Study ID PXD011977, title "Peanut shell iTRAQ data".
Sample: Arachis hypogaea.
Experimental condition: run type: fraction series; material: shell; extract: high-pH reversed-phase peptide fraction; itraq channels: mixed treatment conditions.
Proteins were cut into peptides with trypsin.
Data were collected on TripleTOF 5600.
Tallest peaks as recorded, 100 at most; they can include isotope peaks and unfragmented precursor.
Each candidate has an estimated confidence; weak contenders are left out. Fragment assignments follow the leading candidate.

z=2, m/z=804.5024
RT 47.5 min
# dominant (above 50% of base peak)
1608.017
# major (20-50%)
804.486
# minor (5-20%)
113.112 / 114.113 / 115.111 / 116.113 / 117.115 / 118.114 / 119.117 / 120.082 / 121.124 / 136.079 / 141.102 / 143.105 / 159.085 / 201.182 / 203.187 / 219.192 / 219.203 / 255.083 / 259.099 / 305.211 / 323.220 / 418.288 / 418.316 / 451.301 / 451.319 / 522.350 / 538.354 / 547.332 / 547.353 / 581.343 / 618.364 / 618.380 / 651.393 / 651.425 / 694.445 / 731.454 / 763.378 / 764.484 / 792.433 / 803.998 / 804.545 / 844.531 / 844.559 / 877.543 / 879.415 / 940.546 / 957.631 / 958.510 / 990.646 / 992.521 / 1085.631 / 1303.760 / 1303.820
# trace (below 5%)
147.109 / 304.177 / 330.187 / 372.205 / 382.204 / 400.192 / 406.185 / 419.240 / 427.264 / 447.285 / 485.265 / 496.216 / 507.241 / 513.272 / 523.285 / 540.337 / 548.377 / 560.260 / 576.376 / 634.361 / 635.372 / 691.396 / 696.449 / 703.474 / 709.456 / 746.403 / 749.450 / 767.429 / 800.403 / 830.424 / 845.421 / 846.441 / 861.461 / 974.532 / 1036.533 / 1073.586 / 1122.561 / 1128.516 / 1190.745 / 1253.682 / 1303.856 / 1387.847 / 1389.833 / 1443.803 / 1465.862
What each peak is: p = 1608.017, b4 = 731.454, y1 = 451.319, b1 = 418.288, reporter = 115.111, reporter = 113.112, reporter = 114.113, reporter = 116.113, reporter = 119.117, b2 = 547.332, intact tag = 305.211, reporter = 118.114, b3 = 618.380, b5 = 844.531, y2 = 522.350, y4 = 764.484, reporter = 117.115, y3 = 651.393, y6 = 990.646, b6 = 957.631, y8 = 1190.745, y3-NH3 = 634.361
Interpretation: (+304.21)-LEALLLEAK(+304.21) (99%)
Calculated mass: 1607.0119 Da
Precursor error: -13.5 ppm
Bond coverage: 8 of 8